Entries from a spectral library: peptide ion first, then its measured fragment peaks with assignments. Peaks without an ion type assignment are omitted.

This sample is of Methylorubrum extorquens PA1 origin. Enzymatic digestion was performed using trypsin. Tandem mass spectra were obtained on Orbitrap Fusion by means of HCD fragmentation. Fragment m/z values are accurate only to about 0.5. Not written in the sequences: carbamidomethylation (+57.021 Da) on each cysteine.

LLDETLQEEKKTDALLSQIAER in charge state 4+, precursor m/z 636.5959
175.13 30 y1
199.19 100 a2
227.25 39 b2
304.25 9 y2
375.15 69 y3
488.29 67 y4
489.11 19 y4 M+1
609.17 9 y11^2
703.48 49 y6
704.46 25 y6 M+1
773.39 88 y20^3
811.00 33 y21^3
816.58 46 y7
817.43 12 y7 M+1
864.61 14 b15^2
929.96 15 y16^2
1000.49 9 y9
1037.33 9 y18^2
1101.71 10 y19^2
Conf.: almost certain, 99%

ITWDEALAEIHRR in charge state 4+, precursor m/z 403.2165
110.19 7 immonium H
157.07 17 y1-18
159.05 13 immonium W
175.22 19 y1
187.20 15 a2
215.13 13 b2
291.32 19 y4^2
355.65 13 y5^2
383.11 10 b3-18
391.34 100 y6^2
447.89 95 y7^2
468.26 6 y3
483.45 26 y8^2
547.93 17 y9^2
605.53 17 y10^2
Conf.: almost certain, 99%

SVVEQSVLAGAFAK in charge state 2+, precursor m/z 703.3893
147.21 19 y1
159.16 89 a2
169.05 9 b2-18
187.06 100 b2
200.11 8 y2-18
201.07 9 y2-17
218.17 25 y2
258.09 13 a3
286.04 47 b3
365.20 39 y3
366.14 9 y3 M+1
387.18 8 a4
397.32 11 b4-18
415.11 25 b4
432.25 11 y9^2
436.19 19 y4
493.22 63 y5
494.29 17 y5 M+1
496.35 8 y10^2
525.35 10 b5-18
543.22 13 b5
564.43 78 y6
565.33 15 y6 M+1
677.46 92 y7
678.46 35 y7 M+1
776.66 32 y8
863.59 91 y9
864.65 27 y9 M+1
973.49 9 y10-18
991.53 40 y10
992.59 18 y10 M+1
1120.63 36 y11
1121.62 15 y11 M+1
1219.83 10 y12
Conf.: almost certain, 99%

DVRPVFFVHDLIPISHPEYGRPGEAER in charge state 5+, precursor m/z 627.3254
120.29 31 immonium F
136.21 13 immonium Y
157.08 14 y1-18
187.21 56 a2
215.20 32 b2
371.18 12 b3
487.19 18 y4-17
561.30 15 y5
606.98 65 b10^2
631.00 94 y11^2
663.80 40 b11^2
714.46 10 b6
720.03 27 b12^2
742.92 15 y13^2
825.04 17 b14^2
848.19 100 y15^2
861.53 16 b7
960.59 22 b8
961.50 16 b8 M+1
Conf.: almost certain, 99%

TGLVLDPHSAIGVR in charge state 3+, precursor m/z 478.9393
110.20 3 immonium H
131.15 8 a2
158.99 14 b2
166.06 9 y3^2
175.12 11 y1
272.07 21 b3
331.25 4 y3
370.21 50 y7^2
409.78 30 y8-18^2
418.82 100 y8^2
444.27 4 y4
476.34 8 y9^2
515.39 10 y5
532.83 21 y10^2
582.53 14 y11^2
584.38 6 y6-18
585.33 2 y6-18 M+1
602.38 49 y6
603.32 13 y6 M+1
739.50 11 y7
740.54 3 y7 M+1
836.49 25 y8
837.45 13 y8 M+1
951.68 6 y9
952.49 4 y9 M+1
Conf.: almost certain, 99%

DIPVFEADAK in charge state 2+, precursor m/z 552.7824
120.15 5 immonium F
129.16 4 y1-18
130.09 8 y1-17
147.14 7 y1
201.06 68 a2
218.12 30 y2
229.09 5 b2
298.12 3 a3
333.09 4 y3
404.15 5 y4
438.79 100 y8^2
533.23 8 y5
680.36 72 y6
681.44 15 y6 M+1
779.54 13 y7
780.35 4 y7 M+1
876.52 27 y8
877.47 6 y8 M+1
Conf.: almost certain, 99%